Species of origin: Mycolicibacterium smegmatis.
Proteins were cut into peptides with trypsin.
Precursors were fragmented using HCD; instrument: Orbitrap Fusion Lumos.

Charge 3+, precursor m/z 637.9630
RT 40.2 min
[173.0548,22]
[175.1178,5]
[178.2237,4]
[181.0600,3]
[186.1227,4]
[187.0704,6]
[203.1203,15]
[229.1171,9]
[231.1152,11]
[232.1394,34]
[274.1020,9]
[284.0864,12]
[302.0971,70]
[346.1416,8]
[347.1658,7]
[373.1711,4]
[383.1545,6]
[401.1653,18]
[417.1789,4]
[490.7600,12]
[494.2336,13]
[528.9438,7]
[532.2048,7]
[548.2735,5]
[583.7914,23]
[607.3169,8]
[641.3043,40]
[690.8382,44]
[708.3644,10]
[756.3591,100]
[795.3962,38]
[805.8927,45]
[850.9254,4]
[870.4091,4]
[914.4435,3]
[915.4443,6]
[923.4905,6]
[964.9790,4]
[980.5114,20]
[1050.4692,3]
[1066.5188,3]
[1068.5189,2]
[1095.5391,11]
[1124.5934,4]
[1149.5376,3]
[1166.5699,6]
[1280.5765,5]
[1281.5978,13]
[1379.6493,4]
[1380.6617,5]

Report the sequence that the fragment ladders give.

The 3+ precursor at m/z 637.9630 corresponds to a neutral mass of 1910.867 Da.

y ions, from the C-terminus, starting at water plus a proton (19.018):
y1 175.1178: +156.1000 = R
y2 232.1394: +57.0216 = G
y3 347.1658: +115.0264 = D
y4 494.2336: +147.0678 = F
y5 607.3169: +113.0833 = L/I
y6 708.3644: +101.0475 = T
y7 795.3962: +87.0318 = S
y8 923.4905: +128.0943 = K
y9 980.5114: +57.0209 = G
y10 1095.5391: +115.0277 = D
y11 1166.5699: +71.0308 = A
y12 1281.5978: +115.0279 = D
y13 1380.6617: +99.0639 = V
Gap between the last y ion and the whole peptide (MH+): 531.21 = a gap of unknown composition

With a proton (1.007) as the starting point, the b ladder from the N-terminus reads:
b2 173.0548: +172.0475 = tentatively D + G, order unknown
b3 302.0971: +129.0423 = E
b4 401.1653: +99.0682 = V
b5 532.2048: +131.0395 = M

Putting the steps together: (172.0475 Da)EVMVDADGKSTLFDGR. This is not a full sequence. Read L as L or I.

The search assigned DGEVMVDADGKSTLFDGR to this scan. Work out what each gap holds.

The gap of 172.0475 is DG, calculated 172.048.
Calculated mass 1910.868 Da; observed 1910.867 Da.

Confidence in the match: very strong, 99%
Interpreted peaks:
| m/z | ion |
|---|---|
| 173.0548 | b2 |
| 175.1178 | y1 |
| 186.1227 | internal GK |
| 187.0704 | internal GE |
| 203.1203 | internal VM-CO |
| 229.1171 | internal EV |
| 231.1152 | internal VM |
| 232.1394 | y2 |
| 274.1020 | a3 |
| 284.0864 | b3-H2O |
| 302.0971 | b3 |
| 346.1416 | internal MVD |
| 347.1658 | y3 |
| 373.1711 | a4 |
| 383.1545 | b4-H2O |
| 401.1653 | b4 |
| 417.1789 | internal GEVM |
| 490.7600 | y9^2+ |
| 494.2336 | y4 |
| 532.2048 | b5 |
| 548.2735 | y10^2+ |
| 583.7914 | y11^2+ |
| 607.3169 | y5 |
| 641.3043 | y12^2+ |
| 690.8382 | y13^2+ |
| 708.3644 | y6 |
| 756.3591 | y14^2+ |
| 795.3962 | y7 |
| 805.8927 | y15^2+ |
| 870.4091 | y16^2+ |
| 923.4905 | y8 |
| 980.5114 | y9 |
| 1095.5391 | y10 |
| 1166.5699 | y11 |
| 1281.5978 | y12 |
| 1380.6617 | y13 |